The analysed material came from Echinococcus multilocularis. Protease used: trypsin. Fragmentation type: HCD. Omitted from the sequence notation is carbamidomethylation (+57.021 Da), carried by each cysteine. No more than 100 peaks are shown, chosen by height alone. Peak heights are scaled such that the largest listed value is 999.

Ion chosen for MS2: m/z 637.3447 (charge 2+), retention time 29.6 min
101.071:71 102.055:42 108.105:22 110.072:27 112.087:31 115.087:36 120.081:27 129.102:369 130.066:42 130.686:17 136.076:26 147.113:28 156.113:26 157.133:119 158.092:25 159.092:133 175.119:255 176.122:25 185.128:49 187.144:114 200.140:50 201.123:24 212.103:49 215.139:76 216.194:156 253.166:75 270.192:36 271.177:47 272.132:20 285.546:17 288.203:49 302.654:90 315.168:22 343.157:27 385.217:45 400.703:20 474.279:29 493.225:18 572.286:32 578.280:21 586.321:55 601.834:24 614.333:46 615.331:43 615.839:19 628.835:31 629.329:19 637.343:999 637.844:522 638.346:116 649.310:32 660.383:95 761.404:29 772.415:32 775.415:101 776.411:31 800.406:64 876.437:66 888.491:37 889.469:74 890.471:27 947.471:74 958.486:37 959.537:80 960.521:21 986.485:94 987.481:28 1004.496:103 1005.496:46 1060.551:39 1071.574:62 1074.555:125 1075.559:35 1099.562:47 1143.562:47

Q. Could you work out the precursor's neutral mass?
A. By the relation M = (m/z − 1.00728) × 2, M is 1272.675 Da.

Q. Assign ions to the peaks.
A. y(1) = 175.119; y(2) = 288.203; y(3) = 474.279; y(5) = 761.404; y(6) = 889.469; y(7) = 1004.496; b(2) = 270.192; b(3) = 385.217; b(6) = 800.406; b(6) 2+ = 400.703; b(7) = 986.485; b(8) = 1099.562; y(1)-NH3 = 158.092; y(2)-NH3 = 271.177; y(8)-NH3 = 1143.562; y(8)-NH3 2+ = 572.286; b(2)-NH3 = 253.166; a(6) = 772.415; a(7) = 958.486; a(8) = 1071.574; p-NH3 2+ = 628.835; p 2+ = 637.343; imm Q = 101.071; imm R-NH3 = 112.087; imm W = 159.092; y(1) iso1 = 176.122; p 2+ iso1 = 637.844; p 2+ iso2 = 638.346; y(6) iso1 = 890.471; b(7) iso1 = 987.481; y(7) iso1 = 1005.496

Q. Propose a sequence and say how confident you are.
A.
- IRDQTWWIR, 0.99

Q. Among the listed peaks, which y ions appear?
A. y1, y2, y3, y5, y6 and y7.

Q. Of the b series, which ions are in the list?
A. b2, b3, b6, b7 and b8.

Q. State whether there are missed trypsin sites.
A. 1; cleavage was missed after R2.